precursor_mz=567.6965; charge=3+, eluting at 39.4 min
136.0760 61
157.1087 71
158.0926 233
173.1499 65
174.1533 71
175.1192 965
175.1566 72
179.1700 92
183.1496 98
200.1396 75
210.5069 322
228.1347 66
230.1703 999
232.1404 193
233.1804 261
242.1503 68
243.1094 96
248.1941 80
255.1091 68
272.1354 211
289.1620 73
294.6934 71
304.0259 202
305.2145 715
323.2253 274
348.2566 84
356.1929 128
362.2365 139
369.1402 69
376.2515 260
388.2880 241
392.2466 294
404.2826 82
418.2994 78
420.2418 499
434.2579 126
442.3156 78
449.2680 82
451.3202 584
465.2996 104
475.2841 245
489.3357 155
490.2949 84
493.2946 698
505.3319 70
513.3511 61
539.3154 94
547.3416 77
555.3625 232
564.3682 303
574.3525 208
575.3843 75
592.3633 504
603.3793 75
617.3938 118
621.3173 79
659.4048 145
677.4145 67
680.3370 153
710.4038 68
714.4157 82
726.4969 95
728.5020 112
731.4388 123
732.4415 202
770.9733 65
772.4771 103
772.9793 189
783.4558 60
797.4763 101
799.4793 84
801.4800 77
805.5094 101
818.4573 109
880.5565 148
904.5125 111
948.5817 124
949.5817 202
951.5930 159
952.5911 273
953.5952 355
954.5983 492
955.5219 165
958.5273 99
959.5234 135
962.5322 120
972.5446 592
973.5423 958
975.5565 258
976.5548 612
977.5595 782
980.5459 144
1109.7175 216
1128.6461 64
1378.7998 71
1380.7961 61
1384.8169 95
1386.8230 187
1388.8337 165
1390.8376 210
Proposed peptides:
1. [+304.2071]-STVPEK[+304.2071]K[+304.2071] | 0.90
Modifications: a TMTpro tag on the N-terminus, a TMTpro tag on K6 and a TMTpro tag on K7; Cleavages seen: 5 of 6; From protein: Haptoglobin (Hp, P06866); Residues whose order the peaks leave open: P4-E5
Labelled peaks: y1 (451.3202), y2++ (442.3156), y4 (1109.7175), y4++ (555.3625), b1 (392.2466), b2 (493.2946), b3 (592.3633), b5 (818.4573), b2-H2O (475.2841), b3-H2O (574.3525), a2 (465.2996), a3 (564.3682), whole tag (305.2145)

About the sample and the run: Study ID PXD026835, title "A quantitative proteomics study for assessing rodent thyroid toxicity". Taxonomy: Rattus norvegicus. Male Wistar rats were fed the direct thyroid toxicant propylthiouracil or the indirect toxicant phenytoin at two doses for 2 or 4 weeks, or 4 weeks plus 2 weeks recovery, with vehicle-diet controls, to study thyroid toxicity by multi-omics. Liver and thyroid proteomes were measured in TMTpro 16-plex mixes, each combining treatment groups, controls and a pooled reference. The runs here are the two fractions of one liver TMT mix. Sample conditions: strain: Wistar (RjHan:WI), male; material: liver; fraction: 1. Enzymatic digestion was performed using trypsin. MS instrument: Q Exactive HF | fragmentation: HCD.